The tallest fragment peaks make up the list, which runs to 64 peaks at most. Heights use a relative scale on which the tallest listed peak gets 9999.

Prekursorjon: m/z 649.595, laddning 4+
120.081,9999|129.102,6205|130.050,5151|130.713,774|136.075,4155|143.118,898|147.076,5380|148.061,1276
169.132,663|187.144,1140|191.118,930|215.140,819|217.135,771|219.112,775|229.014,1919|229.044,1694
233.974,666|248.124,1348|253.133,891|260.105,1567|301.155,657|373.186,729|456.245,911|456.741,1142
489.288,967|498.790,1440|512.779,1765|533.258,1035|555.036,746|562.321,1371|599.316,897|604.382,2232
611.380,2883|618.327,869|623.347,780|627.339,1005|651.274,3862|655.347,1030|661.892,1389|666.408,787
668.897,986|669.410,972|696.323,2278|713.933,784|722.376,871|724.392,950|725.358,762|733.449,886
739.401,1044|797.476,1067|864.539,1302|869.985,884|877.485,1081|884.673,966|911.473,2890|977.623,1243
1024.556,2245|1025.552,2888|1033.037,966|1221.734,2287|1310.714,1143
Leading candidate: KVIHDNFGIVEGLMTTVHAITATQ, 90%
Molecular formula: C115H187N31O35S
Theoretical neutral mass: 2594.3527 Da
Share of listed intensity explained: 36%
Cleavages seen: 6 of 23
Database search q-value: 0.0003
From protein: Glyceraldehyde-3-phosphate dehydrogenase (GAPDH, P04406)
Protein positions: 162-185
Neutral mass: 2594.351 Da
Order not fixed by the main ion series: K1-G8, E11-G12, L13-A22
Fragment annotation: imm F 120.081 | y1-NH3 130.050 | y1 147.076 | y2 248.124 | y3-H2O 301.155 | b8^2 456.245 | b9^2 512.779 | b10^2 562.321 | b11-NH3^2 618.327 | b12^2 655.347 | b8 911.473 | b9 1024.556 | b9 isotope 1025.552

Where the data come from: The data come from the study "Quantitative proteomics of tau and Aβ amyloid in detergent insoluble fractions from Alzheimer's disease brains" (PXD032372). Species: Homo sapiens. The sample: material: frontal cortex; clinical group: Alzheimer's disease. Digest: Lys-N. Note that the data were acquired on Orbitrap Eclipse with HCD fragmentation.